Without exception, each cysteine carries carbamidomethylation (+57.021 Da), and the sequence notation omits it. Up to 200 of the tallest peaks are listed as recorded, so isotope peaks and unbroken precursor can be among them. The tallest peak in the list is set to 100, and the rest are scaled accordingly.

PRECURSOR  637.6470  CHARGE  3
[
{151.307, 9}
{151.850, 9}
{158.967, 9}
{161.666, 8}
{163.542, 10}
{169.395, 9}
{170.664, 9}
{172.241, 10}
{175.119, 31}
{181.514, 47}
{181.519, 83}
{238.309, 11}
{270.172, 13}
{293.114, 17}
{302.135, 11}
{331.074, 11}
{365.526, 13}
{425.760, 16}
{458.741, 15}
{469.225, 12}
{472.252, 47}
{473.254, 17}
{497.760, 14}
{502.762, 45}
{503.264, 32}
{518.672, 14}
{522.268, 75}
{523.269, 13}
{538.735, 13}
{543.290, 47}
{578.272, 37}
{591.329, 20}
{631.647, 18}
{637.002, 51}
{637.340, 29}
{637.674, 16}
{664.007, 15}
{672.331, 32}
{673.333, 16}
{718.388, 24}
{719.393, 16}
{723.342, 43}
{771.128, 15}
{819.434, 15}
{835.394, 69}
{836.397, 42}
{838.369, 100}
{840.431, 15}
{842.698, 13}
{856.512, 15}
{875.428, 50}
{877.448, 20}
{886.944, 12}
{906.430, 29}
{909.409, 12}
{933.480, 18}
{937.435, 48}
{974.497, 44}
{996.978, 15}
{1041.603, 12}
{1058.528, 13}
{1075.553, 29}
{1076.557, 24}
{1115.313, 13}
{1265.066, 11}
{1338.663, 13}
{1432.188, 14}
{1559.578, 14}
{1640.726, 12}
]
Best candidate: GKISAMSAEVVDSNPYSR
Confidence: strong, 90%
Modifications: none | Molecular formula: C80H131N23O29S | Intensity explained: 27% | Measured neutral mass: 1909.919 Da | Order taken from the database: G1-E9, S13-N14, P15-S17
Explained peaks: 175.119 -> y1+, 522.268 -> y4+, 723.342 -> y6+, 838.369 -> y7+, 937.435 -> y8+, 469.225 -> y8++, 875.428 -> b9+, 974.497 -> b10+, 631.647 -> p-H2O+++, 302.135 -> int VDS, 523.269 -> y4+ 13C

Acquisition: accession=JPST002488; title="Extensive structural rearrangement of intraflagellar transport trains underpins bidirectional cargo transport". organism=Chlamydomonas reinhardtii. Experimental condition: strain: CC-4422 (dhc1b-3, mt+); genotype: dhc1b-3 temperature-sensitive dynein-2 heavy chain mutant; material: cilia; treatment: 34 °C for 10 hours, in situ DSSO cross-linking; medium: Tris-acetate-phosphate (TAP); extract: DSSO cross-linked peptides, size exclusion chromatography fraction; fraction: SEC C4. The protein sample was treated with trypsin for digestion. The instrument used was Orbitrap Eclipse.